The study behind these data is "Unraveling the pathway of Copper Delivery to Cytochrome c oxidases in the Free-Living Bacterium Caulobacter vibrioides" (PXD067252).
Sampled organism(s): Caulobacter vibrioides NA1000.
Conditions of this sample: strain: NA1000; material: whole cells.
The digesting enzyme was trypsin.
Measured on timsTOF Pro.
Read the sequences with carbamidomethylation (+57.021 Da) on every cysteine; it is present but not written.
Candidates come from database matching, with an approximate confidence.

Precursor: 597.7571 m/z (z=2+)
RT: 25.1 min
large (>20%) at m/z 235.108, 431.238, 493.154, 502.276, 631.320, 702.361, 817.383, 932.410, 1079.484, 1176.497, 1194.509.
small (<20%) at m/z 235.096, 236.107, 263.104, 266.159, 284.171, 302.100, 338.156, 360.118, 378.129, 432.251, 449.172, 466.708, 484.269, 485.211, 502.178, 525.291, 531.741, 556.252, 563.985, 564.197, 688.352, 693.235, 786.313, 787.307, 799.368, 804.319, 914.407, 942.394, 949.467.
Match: DFDDAEAFHK
Est. probability: 99%
Mods: none; Chemical formula: C53H71N13O19; Share of listed intensity explained: 81%; Cleavages seen: 8 of 9; Source protein: TonB-dependent receptor (CCNA_01021, A0A0H3C6A4); Stretches of unproven order: H9-K10
Peak identities:
ion	m/z
a2+	235.108
b2+	263.104
y2-H2O+	266.159
y2+	284.171
int(DDA)	302.100
b3-H2O+	360.118
b3+	378.129
y3+	431.238
y8++	466.708
y4-H2O+	484.269
int(EAFH)	485.211
b4+	493.154
y4+	502.276
b5+	564.197
y5+	631.320
b6+	693.235
y6+	702.361
y7-H2O+	799.368
y7+	817.383
y8-H2O+	914.407
y8+	932.410
y9+	1079.484
parent+	1194.509